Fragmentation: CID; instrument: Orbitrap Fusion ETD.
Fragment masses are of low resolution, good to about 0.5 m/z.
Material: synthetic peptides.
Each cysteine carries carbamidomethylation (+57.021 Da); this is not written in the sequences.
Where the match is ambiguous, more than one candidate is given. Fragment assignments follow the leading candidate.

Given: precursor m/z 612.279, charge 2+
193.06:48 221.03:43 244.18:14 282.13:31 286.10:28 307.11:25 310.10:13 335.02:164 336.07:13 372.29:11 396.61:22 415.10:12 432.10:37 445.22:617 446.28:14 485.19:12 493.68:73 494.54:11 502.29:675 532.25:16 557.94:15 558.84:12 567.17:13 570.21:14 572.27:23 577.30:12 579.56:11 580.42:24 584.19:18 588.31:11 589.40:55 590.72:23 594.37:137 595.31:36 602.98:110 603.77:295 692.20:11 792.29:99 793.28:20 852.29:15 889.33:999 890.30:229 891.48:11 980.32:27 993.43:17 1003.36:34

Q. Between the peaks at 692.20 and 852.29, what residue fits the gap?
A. A residue mass of 160.03, that of cysteine (C) with carbamidomethylation, matches the observed gap of 160.09.

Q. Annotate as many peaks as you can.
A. 792.29 -> y6, 396.61 -> y6^2, 889.33 -> y7, 445.22 -> y7^2, 1003.36 -> y8, 502.29 -> y8^2, 221.03 -> b2, 335.02 -> b3, 432.10 -> b4, 692.20 -> b6, 852.29 -> b7, 980.32 -> b8, 193.06 -> a2, 307.11 -> a3, 602.98 -> precursor-18^2, 793.28 -> y6 M+1, 890.30 -> y7 M+1

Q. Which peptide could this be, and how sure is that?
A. {"GYNPPYCQPK": "99%"}

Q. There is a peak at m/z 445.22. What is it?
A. The peak at m/z 445.22 is y7^2: the last 7 residues (PPYCQPK), charge 2+.

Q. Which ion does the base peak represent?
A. What appears at m/z 889.33 is y7, namely the last 7 residues (PPYCQPK), charge 1+.

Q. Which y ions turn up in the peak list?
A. y6, y7 and y8.

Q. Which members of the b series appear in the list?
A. b2, b3, b4, b6, b7 and b8.